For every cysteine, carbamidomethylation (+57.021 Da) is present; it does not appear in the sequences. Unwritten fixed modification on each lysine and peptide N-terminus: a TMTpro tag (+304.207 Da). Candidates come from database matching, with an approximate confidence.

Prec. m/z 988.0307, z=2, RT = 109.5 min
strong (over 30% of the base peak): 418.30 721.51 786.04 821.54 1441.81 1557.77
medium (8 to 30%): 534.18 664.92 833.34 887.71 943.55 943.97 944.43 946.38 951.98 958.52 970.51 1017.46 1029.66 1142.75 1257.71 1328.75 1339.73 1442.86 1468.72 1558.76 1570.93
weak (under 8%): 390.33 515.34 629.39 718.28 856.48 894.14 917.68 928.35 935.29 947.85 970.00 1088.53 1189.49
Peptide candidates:
* LPGTLTAALDALEADEA - firm
PTMs: only the fixed ones
Chemical formula: C80[13C]7H144N18[15N]2O31
Mass error: -0.7 ppm
Cleavages seen: 11 of 16
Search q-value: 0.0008
From protein: Glutamine synthetase family protein (KY5_2596, A0A291Q867)
Species: Streptomyces formicae
Peptide ends: one end was not made by the enzyme
Order not shown by the fragments: G3-L5, A14-A17
Interpreted peaks: 390.33 a(1), 418.30 b(1), 515.34 b(2), 534.18 y(5), 718.28 y(7), 833.34 y(8), 887.71 b(6), 928.35 y(9)-H2O, 946.38 y(9), 958.52 b(7), 1017.46 y(10), 1029.66 b(8), 1088.53 y(11), 1142.75 b(9), 1189.49 y(12), 1257.71 b(10), 1328.75 b(11), 1441.81 b(12), 1442.86 b(12) isotope, 1557.77 y(16), 1558.76 y(16) isotope, 1570.93 b(13)

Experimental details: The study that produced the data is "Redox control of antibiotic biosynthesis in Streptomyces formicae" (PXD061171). The sample was prepared from Streptomyces formicae. Experimental condition: material: whole-cell biomass; medium: SFM agar; time: 5 days growth. Proteins were proteolysed with trypsin. MS/MS on Orbitrap Eclipse, fragmentation by CID. Low-resolution MS/MS; allow 0.5 m/z on fragment masses.